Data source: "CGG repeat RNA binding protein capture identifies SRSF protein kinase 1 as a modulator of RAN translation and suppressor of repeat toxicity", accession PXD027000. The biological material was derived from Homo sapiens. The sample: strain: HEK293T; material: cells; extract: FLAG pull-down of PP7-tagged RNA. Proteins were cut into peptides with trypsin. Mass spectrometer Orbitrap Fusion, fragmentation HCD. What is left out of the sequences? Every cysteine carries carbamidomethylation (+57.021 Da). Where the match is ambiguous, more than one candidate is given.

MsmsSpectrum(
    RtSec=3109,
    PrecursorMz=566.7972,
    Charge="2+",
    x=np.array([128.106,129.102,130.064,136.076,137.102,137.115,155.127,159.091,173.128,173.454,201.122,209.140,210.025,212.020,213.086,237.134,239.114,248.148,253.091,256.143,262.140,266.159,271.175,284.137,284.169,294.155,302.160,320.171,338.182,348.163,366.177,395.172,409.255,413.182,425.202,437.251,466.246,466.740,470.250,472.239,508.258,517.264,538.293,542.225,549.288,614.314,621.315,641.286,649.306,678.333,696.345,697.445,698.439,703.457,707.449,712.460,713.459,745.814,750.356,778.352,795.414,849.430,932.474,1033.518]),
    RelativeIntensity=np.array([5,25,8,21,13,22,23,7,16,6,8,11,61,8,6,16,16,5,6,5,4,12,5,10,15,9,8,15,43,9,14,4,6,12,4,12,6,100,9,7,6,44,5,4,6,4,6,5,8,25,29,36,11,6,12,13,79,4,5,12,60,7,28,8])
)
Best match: VTHVEPWEK[Label:13C(6)15N(2)]
Conf.: 99%
Modified residues: a heavy SILAC label on K9; Calculated mass: 1131.5804 Da; Precursor error: -0.5 ppm; Matched intensity: 57%; Cleavages seen: 7 of 8; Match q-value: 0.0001; From protein: Pre-mRNA-splicing factor 38B (PRPF38B, Q5VTL8); Residues: 93-101; Species: Homo sapiens; Neutral mass: 1131.580 Da
Peak assignments: y7++ = 466.74; y6+ = 795.41; y8++ = 517.26; b3+ = 338.18; y5+ = 696.35; y7+ = 932.47; y5-H2O+ = 678.33; y1+ = 155.13; y1-H2O+ = 137.12; internal TH = 239.11; a2+ = 173.13; internal HV = 237.13; b3-H2O+ = 320.17; y2+ = 284.17; internal HVE = 366.18; b4+ = 437.25; internal EPW = 413.18; y2-H2O+ = 266.16; internal HV-CO = 209.14; y3+ = 470.25; b2+ = 201.12; y8+ = 1033.52; W immonium = 159.09; b7+ = 849.43; y4-H2O+ = 549.29; a4+ = 409.26; y8-H2O++ = 508.26; internal EPWE = 542.23; internal EPW-H2O = 395.17